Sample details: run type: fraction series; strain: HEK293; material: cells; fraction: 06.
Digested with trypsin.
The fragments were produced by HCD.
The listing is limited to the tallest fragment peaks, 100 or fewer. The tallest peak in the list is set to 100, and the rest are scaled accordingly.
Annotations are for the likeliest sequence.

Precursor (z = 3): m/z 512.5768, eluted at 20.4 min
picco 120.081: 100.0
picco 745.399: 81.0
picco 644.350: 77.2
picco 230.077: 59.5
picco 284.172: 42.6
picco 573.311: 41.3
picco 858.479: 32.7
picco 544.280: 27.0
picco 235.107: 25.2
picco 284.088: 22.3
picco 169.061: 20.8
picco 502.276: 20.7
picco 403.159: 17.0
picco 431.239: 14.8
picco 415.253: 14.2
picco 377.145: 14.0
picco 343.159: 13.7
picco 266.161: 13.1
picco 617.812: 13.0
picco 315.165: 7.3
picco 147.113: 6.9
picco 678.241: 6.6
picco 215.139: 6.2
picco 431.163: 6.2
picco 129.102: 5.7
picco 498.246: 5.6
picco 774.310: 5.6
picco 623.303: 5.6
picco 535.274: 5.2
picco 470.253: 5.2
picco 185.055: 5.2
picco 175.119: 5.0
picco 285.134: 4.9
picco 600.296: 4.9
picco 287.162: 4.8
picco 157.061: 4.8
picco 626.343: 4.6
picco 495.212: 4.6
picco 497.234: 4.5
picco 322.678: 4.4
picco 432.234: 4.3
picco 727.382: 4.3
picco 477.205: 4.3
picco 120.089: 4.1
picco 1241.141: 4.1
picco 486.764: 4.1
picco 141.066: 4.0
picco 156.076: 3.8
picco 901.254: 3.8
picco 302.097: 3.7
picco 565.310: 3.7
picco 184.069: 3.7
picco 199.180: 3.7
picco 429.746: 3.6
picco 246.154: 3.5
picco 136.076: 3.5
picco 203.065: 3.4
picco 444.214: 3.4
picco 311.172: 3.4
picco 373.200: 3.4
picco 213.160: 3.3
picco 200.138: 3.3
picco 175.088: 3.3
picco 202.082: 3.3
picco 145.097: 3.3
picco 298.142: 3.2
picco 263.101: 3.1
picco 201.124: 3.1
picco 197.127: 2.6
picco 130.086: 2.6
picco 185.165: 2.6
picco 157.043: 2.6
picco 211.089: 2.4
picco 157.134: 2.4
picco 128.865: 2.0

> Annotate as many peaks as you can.
147.113 = y1 +K; 284.172 = y2 +H; 431.239 = y3 +F; 502.276 = y4 +A; 573.311 = y5 +A; 287.162 = y5 2+; 644.350 = y6 +A; 322.678 = y6 2+; 745.399 = y7 +T; 373.200 = y7 2+; 858.479 = y8 +L; 429.746 = y8 2+; 486.764 = y9 2+ +N; 544.280 = y10 2+ +N(+0.98); 617.812 = y11 2+ +F; 302.097 = b3 +EGD; 678.241 = b6 +FN(+0.98)N; 129.102 = y1-H2O; 130.086 = y1-NH3; 266.161 = y2-H2O; 727.382 = y7-H2O; 535.274 = y10-H2O 2+; 169.061 = b2-H2O; 284.088 = b3-H2O; 197.127 = internal LT-H2O; 202.082 = internal N(+0.98)N-CO; 215.139 = internal LT; 230.077 = internal N(+0.98)N; 235.107 = internal DF-CO; 263.101 = internal DF; 285.134 = internal FH; 315.165 = internal TAAA; 343.159 = internal N(+0.98)NL; 377.145 = internal FN(+0.98)N; 120.081 = imm. F

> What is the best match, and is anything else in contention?
EGDFN(+0.98)NLTAAAFHK
Probability: 90%
Competing matches: EGDFNN(+0.98)LTAAAFHK (5%)

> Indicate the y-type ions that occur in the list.
y1, y2, y3, y4, y5, y6, y7, y8, y9, y10 and y11.

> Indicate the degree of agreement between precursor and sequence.
Theoretical m/z = 512.5757, thus error = +2.2 ppm.

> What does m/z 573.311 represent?
m/z 573.311: y5, the last 5 residues (AAFHK), charge 1+.

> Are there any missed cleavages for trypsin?
Zero.